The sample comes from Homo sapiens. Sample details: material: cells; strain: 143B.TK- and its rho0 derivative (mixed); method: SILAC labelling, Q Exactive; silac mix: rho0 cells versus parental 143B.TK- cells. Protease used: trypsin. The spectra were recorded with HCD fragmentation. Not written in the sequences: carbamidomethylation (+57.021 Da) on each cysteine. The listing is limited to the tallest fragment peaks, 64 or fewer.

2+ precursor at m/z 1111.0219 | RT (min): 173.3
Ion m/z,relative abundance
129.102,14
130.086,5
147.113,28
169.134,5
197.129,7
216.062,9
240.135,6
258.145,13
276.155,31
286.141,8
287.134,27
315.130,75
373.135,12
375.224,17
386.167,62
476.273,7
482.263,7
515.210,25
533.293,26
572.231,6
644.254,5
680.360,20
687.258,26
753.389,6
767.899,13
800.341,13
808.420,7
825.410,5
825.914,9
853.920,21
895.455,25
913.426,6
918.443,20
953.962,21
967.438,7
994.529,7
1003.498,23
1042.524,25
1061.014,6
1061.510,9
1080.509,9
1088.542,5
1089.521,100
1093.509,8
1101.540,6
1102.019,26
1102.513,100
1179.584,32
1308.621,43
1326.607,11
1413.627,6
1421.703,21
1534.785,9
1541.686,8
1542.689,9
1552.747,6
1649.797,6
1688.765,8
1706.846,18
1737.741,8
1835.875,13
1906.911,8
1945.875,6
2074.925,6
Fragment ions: 147.11 = y1+, 276.16 = y2+, 375.22 = y3+, 476.27 = y4+, 533.29 = y5+, 680.36 = y6+, 808.42 = y7+, 895.46 = y8+, 1042.52 = y9+, 1179.58 = y10+, 1308.62 = y11+, 1421.70 = y12+, 1534.79 = y13+, 767.90 = y13++, 825.41 = y14++, 1706.85 = y15+, 853.92 = y15++, 1835.88 = y16+, 918.44 = y16++, 1906.91 = y17+, 953.96 = y17++, 1003.50 = y18++, 1061.01 = y19++, 216.06 = b2+, 315.13 = b3+, 386.17 = b4+, 515.21 = b5+, 572.23 = b6+, 687.26 = b7+, 800.34 = b8+, 913.43 = b9+, 1326.61 = b12+, 1413.63 = b13+, 1541.69 = b14+, 1688.77 = b15+, 2074.93 = b19+, 129.10 = y1-H2O+, 130.09 = y1-NH3+, 258.15 = y2-H2O+, 287.13 = a3+, 1102.02 = precursor-H2O++, 1102.51 = precursor-NH3++, 286.14 = int. DVA, 373.14 = int. AEGD, 825.91 = y14++ isotope, 1061.51 = y19++ isotope, 1542.69 = b14+ isotope
Top candidate: [Carbamyl]-GDVAEGDLIEHFSQFGTVEK
Confidence: 0.99
Formula: C97H145N25O35; Mass error: -1.9 ppm; Intensity explained: 82%; Protein match: Heterogeneous nuclear ribonucleoprotein A0 (HNRNPA0, Q13151); Residues: 107-126; Taxon: Homo sapiens; Measured neutral mass: 2220.029 Da